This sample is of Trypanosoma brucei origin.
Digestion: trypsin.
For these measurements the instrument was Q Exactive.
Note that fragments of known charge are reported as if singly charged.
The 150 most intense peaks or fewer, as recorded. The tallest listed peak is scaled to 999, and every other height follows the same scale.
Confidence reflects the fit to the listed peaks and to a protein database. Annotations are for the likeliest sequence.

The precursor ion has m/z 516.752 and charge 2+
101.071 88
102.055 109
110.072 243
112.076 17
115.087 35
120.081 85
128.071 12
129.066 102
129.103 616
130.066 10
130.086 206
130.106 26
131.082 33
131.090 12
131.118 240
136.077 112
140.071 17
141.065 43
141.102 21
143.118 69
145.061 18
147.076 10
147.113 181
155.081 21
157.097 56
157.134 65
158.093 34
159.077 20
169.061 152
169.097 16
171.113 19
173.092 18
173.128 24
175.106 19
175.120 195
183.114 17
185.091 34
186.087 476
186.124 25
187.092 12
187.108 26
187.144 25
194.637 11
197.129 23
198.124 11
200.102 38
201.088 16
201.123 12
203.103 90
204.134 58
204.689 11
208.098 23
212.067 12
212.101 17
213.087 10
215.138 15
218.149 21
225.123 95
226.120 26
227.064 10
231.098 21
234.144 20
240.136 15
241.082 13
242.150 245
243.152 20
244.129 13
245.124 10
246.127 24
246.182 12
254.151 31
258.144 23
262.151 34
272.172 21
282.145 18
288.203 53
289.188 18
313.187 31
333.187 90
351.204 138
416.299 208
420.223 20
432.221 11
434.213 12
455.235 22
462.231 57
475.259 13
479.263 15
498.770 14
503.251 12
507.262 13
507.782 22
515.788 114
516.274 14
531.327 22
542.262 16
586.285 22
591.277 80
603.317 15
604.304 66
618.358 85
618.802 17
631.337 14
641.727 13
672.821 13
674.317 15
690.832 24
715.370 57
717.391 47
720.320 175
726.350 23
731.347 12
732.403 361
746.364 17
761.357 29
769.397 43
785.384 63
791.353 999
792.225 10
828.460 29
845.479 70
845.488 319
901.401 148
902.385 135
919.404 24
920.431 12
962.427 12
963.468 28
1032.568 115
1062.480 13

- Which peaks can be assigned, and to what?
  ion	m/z
y1 +R	175.120
y2 +S	262.151
y3 +A	333.187
y4 +E	462.231
y5 +E	591.277
y6 +E	720.320
y7 +A	791.353
y8 +Q	919.404
b2 +LQ	242.150
b3 +A	313.187
y1-NH3	158.093
y2-NH3	245.124
y8-H2O	901.401
y8-NH3	902.385
b2-NH3	225.123
imm. Q	101.071
imm. E	102.055
b2 iso1	243.152

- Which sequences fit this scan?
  {"LQAEEEASR": "99%"}